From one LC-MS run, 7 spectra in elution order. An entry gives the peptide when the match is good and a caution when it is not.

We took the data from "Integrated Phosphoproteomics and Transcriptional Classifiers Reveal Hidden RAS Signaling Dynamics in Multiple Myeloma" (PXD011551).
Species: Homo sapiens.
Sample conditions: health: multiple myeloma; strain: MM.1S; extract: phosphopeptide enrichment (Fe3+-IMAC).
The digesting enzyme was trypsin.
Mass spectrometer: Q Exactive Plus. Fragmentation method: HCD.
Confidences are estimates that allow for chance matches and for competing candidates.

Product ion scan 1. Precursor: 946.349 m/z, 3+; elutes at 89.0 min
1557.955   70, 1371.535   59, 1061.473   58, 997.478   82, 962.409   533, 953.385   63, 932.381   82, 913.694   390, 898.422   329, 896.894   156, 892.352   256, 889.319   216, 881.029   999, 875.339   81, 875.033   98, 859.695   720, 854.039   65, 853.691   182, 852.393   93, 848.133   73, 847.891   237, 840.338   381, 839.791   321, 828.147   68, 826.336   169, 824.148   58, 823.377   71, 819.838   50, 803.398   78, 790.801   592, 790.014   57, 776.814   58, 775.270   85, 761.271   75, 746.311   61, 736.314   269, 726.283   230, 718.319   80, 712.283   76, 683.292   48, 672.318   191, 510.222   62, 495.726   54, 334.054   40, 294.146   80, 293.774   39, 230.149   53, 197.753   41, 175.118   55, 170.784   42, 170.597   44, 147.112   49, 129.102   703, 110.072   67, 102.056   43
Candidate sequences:
1. RC(cam)QTAEADS(ph)ES(ph)DHEVPEPESEM(ox)K (confidence 90%)
Fragment annotation: 102.056 [E immonium] | 110.072 [H immonium] | 129.102 [y1-H2O+] | 147.112 [y1+] | 230.149 [y2-CH4SO+] | 294.146 [y2+] | 510.222 [y4+] | 672.318 [y6-CH4SO+] | 736.314 [y6+] | 775.270 [b13-H3PO4++] | 839.791 [b14-H3PO4++] | 889.319 [b15-H3PO4++] | 913.694 [parent-H3PO4+++] | 932.381 [b8+] | 962.409 [y8+] | 997.478 [y9-CH4SO+] | 1061.473 [y9+]

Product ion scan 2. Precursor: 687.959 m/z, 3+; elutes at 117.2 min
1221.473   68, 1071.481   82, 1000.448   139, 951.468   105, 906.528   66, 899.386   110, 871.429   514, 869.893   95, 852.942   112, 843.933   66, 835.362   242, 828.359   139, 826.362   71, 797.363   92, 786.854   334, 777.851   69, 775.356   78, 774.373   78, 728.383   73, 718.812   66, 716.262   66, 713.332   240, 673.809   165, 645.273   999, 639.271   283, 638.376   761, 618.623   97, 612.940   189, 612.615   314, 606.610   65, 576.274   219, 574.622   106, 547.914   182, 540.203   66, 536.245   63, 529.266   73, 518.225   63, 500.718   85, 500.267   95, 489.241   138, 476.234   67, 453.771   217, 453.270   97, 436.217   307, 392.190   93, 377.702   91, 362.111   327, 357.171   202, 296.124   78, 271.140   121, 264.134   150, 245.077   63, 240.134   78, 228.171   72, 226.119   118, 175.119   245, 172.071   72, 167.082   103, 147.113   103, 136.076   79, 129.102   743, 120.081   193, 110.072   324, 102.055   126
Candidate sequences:
1. S(ph)GSS(ph)QELDVKPSASPQER (confidence 30%)
2. SGS(ph)S(ph)QELDVKPSASPQER (confidence 30%)
3. S(ph)GS(ph)SQELDVKPSASPQER (confidence 30%)
Fragment annotation for the first candidate: 102.055 [E immonium] | 175.119 [y1+] | 436.217 [y8++] | 500.267 [y9++] | 529.266 [y4+] | 639.271 [b12-H3PO4++] | 728.383 [y13++] | 774.373 [y7+] | 871.429 [y8+]

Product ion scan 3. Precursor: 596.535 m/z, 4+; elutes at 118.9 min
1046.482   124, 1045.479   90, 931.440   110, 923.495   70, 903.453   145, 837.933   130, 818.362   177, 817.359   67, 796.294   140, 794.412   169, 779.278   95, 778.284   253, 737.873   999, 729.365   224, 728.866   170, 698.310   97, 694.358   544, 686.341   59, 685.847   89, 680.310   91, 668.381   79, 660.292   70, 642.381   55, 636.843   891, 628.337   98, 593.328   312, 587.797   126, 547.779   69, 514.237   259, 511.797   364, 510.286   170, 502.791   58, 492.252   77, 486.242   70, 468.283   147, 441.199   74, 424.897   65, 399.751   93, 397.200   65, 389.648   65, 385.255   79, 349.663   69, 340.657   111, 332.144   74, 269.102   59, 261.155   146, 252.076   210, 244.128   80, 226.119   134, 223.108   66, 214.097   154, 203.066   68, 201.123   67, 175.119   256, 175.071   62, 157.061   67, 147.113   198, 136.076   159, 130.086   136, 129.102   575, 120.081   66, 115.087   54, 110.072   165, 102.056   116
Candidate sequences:
1. NSRSS(ph)PSLSDSYSHLSGRPIR (confidence 65%)
2. NSRS(ph)SPSLSDSYSHLSGRPIR (confidence 20%)
3. NS(ph)RSSPSLSDSYSHLSGRPIR (confidence 15%)
Fragment annotation for the first candidate: 110.072 [H immonium] | 136.076 [Y immonium] | 175.071 [internal SD-CO] | 175.119 [y1+] | 201.123 [internal SL] | 203.066 [internal SD] | 223.108 [b4++] | 349.663 [b7-H3PO4++] | 385.255 [y3+] | 389.648 [b7-H2O++] | 399.751 [y7++] | 424.897 [y11+++] | 468.283 [y8++] | 492.252 [y13+++] | 502.791 [y9-H2O++] | 511.797 [y9++] | 514.237 [b5-H3PO4+] | 593.328 [y10++] | 628.337 [y11-NH3++] | 636.843 [y11++] | 668.381 [y6-NH3+] | 685.847 [y12-NH3++] | 694.358 [y12++] | 728.866 [y13-H2O++] | 729.365 [y13-NH3++] | 737.873 [y13++] | 778.284 [b7-H2O+] | 779.278 [b7-NH3+] | 794.412 [y14++] | 796.294 [b7+] | 837.933 [y15++]

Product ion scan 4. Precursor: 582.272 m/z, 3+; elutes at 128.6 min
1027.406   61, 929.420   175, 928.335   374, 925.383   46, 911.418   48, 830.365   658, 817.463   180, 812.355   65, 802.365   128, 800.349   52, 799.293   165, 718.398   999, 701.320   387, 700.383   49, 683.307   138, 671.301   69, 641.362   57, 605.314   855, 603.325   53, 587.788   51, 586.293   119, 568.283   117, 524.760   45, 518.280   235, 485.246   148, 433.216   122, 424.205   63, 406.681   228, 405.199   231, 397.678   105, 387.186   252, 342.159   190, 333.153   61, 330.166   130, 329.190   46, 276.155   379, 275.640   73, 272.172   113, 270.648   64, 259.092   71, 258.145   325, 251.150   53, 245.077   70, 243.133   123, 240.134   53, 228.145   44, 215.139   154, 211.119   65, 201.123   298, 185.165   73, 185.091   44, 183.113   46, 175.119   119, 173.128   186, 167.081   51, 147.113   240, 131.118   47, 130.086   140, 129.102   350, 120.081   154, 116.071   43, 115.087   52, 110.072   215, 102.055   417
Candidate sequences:
1. ARTS(ph)STDEVLSLEEK (confidence 50%)
2. ARTSS(ph)TDEVLSLEEK (confidence 35%)
3. ARTSST(ph)DEVLSLEEK (confidence 10%)
Fragment annotation for the first candidate: 102.055 [E immonium] | 129.102 [y1-H2O+] | 130.086 [y1-NH3+] | 147.113 [y1+] | 173.128 [internal LS-CO] | 183.113 [internal LS-H2O] | 201.123 [internal LS] | 211.119 [b2-NH3+] | 215.139 [internal LE-CO] | 228.145 [b2+] | 243.133 [internal LE] | 245.077 [internal DE] | 258.145 [y2-H2O+] | 259.092 [internal EE] | 276.155 [y2+] | 329.190 [b3+] | 330.166 [internal SLE] | 387.186 [y3-H2O+] | 405.199 [y3+] | 485.246 [b5-H3PO4+] | 518.280 [y4+] | 586.293 [b6-H3PO4+] | 605.314 [y5+] | 700.383 [y6-H2O+] | 701.320 [b7-H3PO4+] | 718.398 [y6+] | 799.293 [b7+] | 817.463 [y7+] | 830.365 [b8-H3PO4+] | 928.335 [b8+] | 929.420 [b9-H3PO4+] | 1027.406 [b9+]

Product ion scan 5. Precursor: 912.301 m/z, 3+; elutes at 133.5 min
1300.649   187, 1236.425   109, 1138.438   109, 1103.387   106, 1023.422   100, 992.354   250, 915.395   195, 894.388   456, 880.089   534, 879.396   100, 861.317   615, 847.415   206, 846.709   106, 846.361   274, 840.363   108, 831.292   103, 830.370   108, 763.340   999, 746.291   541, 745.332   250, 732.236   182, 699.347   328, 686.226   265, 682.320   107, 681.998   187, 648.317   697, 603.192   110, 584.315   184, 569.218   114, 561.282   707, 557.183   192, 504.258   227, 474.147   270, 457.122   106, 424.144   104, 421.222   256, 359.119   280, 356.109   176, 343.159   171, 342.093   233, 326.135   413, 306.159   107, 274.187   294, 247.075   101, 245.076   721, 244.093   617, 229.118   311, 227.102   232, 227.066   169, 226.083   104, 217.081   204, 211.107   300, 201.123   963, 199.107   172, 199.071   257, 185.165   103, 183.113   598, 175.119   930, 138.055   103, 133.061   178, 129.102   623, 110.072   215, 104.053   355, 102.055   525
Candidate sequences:
1. EVDQDDEENS(ph)EEDEMDSGT(ph)M(ox)VR (confidence 98%)
Fragment annotation: 102.055 [a1+] | 104.053 [M immonium] | 175.119 [y1+] | 201.123 [a2+] | 211.107 [b2-H2O+] | 217.081 [internal DE-CO] | 227.066 [internal DE-H2O] | 229.118 [b2+] | 244.093 [internal DQ] | 245.076 [internal DE] | 247.075 [internal MD] | 274.187 [y2+] | 326.135 [b3-H2O+] | 343.159 [internal VDQ] | 359.119 [internal DQD] | 421.222 [y3+] | 474.147 [internal DQDD] | 504.258 [y4-H3PO4+] | 561.282 [y5-H3PO4+] | 569.218 [b5-H2O+] | 648.317 [y6-H3PO4+] | 746.291 [y6+] | 763.340 [y7-H3PO4+] | 831.292 [b7+] | 861.317 [y7+] | 894.388 [y8-H3PO4+] | 992.354 [y8+] | 1023.422 [y9-H3PO4+] | 1103.387 [y9-H2O+] | 1138.438 [y10-H3PO4+] | 1236.425 [y10+]

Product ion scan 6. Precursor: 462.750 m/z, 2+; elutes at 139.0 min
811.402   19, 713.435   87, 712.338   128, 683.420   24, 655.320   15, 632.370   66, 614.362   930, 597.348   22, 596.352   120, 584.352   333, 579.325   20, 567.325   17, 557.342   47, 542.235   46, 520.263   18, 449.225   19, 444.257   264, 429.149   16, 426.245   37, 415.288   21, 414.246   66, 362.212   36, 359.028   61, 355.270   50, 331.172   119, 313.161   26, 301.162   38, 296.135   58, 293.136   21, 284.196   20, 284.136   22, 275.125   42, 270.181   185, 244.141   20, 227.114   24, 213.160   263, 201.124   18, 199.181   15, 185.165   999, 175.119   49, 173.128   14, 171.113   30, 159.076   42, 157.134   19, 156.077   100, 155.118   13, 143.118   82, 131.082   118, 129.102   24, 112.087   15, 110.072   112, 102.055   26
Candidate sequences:
1. LVGIISS(ph)R (confidence 80%)
2. LVGIIS(ph)SR (confidence 15%)
Fragment annotation for the first candidate: 112.087 [R-NH3 immonium] | 143.118 [internal GI-CO] | 171.113 [internal GI] | 173.128 [internal IS-CO] | 175.119 [y1+] | 185.165 [a2+] | 201.124 [internal IS] | 213.160 [b2+] | 244.141 [y2-H3PO4+] | 270.181 [b3+] | 284.196 [internal GII] | 331.172 [y3-H3PO4+] | 429.149 [y3+] | 444.257 [y4-H3PO4+] | 542.235 [y4+] | 557.342 [y5-H3PO4+] | 614.362 [y6-H3PO4+] | 655.320 [y5+] | 712.338 [y6+] | 713.435 [y7-H3PO4+] | 811.402 [y7+]

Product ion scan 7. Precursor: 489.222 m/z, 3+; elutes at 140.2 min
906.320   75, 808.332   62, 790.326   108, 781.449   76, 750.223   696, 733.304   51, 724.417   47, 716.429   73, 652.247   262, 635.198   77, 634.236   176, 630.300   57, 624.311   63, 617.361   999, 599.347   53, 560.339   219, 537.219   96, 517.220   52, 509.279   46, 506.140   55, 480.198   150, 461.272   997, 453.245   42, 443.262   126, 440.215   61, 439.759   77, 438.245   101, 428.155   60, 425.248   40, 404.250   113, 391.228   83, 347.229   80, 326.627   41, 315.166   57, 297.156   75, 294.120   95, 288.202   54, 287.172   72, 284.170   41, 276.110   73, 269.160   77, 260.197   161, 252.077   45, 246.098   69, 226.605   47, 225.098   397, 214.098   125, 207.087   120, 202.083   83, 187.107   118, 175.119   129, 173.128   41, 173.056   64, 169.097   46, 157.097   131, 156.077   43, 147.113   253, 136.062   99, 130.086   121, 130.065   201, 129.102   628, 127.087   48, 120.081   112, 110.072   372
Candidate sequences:
1. HSS(ph)WGDVGVGGSLK (confidence 90%)
2. HS(ph)SWGDVGVGGSLK (confidence 10%)
Fragment annotation for the first candidate: 110.072 [H immonium] | 129.102 [y1-H2O+] | 130.086 [y1-NH3+] | 147.113 [y1+] | 157.097 [internal VG] | 173.056 [internal GD] | 202.083 [internal GGS] | 207.087 [b2-H2O+] | 225.098 [b2+] | 260.197 [y2+] | 294.120 [b3-H3PO4+] | 315.166 [internal GGSL] | 326.627 [b6-H3PO4++] | 347.229 [y3+] | 404.250 [y4+] | 443.262 [y5-H2O+] | 461.272 [y5+] | 480.198 [b4-H3PO4+] | 537.219 [b5-H3PO4+] | 560.339 [y6+] | 599.347 [y7-H2O+] | 617.361 [y7+] | 635.198 [b5+] | 652.247 [b6-H3PO4+] | 716.429 [y8+] | 750.223 [b6+] | 808.332 [b8-H3PO4+] | 906.320 [b8+]